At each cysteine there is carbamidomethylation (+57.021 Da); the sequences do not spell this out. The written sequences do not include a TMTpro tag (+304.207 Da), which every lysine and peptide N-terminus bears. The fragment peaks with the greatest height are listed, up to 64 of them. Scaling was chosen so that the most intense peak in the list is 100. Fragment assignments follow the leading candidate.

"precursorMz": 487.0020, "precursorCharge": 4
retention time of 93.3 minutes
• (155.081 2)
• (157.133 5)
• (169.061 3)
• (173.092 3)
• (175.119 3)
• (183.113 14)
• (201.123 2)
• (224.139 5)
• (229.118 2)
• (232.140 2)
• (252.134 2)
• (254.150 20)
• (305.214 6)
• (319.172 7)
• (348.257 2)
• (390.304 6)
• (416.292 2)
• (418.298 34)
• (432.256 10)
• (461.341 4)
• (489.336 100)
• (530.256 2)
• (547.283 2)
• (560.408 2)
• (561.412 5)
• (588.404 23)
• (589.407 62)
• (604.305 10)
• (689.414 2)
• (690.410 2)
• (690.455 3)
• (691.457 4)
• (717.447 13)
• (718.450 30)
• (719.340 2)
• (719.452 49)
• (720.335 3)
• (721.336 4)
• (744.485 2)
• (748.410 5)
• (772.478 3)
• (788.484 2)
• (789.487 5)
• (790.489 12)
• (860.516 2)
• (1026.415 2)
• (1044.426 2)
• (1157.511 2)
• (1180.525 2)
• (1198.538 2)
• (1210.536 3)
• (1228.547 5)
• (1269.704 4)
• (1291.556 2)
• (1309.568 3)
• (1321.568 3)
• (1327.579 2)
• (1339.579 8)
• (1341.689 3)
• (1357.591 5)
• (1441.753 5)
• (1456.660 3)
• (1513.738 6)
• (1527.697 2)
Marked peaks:
175.119 → y1
232.140 → y2
319.172 → y3
432.256 → y4
547.283 → y5
604.305 → y6
1044.426 → y10
1157.511 → y11
1228.547 → y12
1357.591 → y13
1456.660 → y14
1527.697 → y15
418.298 → b1
489.336 → b2
588.404 → b3
717.447 → b4
788.484 → b5
1341.689 → b10
1513.738 → b12
530.256 → y5-NH3
1026.415 → y10-H2O
1210.536 → y12-H2O
1339.579 → y13-H2O
390.304 → a1
461.341 → a2
560.408 → a3
183.113 → int LS-H2O
201.123 → int LS
229.118 → int VE
305.214 → cleaved tag
Possible identities:
1) LAVEALSSLDGDLSGR and a calcium ion in place of two protons (+37.947 Da), position not fixed by the fragments (prob. 0.90)
Protein: Creatine kinase B-type (Ckb, P07335)
Residues: 157-172
Protein's organism: Rattus norvegicus
Neutral mass: 1943.979 Da

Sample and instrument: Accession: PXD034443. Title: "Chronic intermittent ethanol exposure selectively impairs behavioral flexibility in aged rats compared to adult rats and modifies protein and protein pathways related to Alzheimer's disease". Source organism: Rattus norvegicus. The sample: material: hippocampus; time: aged (70 weeks old at start); tmt mix: ethanol gavage and water gavage rats; fraction: 2. The peptides result from digestion with trypsin. Mass spectrometer: Q Exactive HF.